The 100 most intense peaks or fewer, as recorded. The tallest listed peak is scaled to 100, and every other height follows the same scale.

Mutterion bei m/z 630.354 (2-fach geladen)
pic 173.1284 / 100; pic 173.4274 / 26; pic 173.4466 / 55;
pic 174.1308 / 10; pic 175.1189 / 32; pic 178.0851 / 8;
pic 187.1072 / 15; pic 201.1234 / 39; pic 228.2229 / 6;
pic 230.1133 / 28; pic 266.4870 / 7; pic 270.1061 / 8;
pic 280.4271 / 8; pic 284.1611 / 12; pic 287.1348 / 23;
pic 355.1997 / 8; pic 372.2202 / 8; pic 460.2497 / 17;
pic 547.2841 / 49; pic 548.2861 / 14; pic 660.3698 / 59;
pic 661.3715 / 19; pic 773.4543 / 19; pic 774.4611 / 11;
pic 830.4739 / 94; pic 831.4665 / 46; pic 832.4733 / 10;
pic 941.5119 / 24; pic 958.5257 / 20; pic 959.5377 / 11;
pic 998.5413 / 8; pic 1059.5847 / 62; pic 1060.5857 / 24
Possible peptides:
- TVTQGIISGLDR, 99%
PTMs: none
Share of listed intensity explained: 76%
Bond coverage: 8 of 11
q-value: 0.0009
Source protein: Serine protease, HrtA family (CD630_32840, Q180C8)
Measured neutral mass: 1258.693 Da
Stretches of unproven order: T1-V2, G9-D11
Peaks accounted for: a2 173.1284; a2 M+1 174.1308; y1 175.1189; b2 201.1234; internal TQ 230.1133; b3-H2O 284.1611; internal TQG 287.1348; y4 460.2497; y5 547.2841; y5 M+1 548.2861; y6 660.3698; y6 M+1 661.3715; y7 773.4543; y7 M+1 774.4611; y8 830.4739; y9-NH3 941.5119; y9 958.5257; y9 M+1 959.5377; y10 1059.5847; y10 M+1 1060.5857

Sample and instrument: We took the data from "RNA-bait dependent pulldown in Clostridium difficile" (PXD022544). Source organism: Clostridioides difficile 630. RNA-binding proteins of Clostridium difficile strain 630 were captured from cell lysate with biotinylated bait RNAs on streptavidin beads and identified by mass spectrometry. Sample details: strain: 630; material: cell lysate; extract: RNA-bait pull-down eluate (streptavidin beads). The proteins had been digested by trypsin. The peptide ions were fragmented by HCD; the mass spectrometer was Orbitrap Fusion.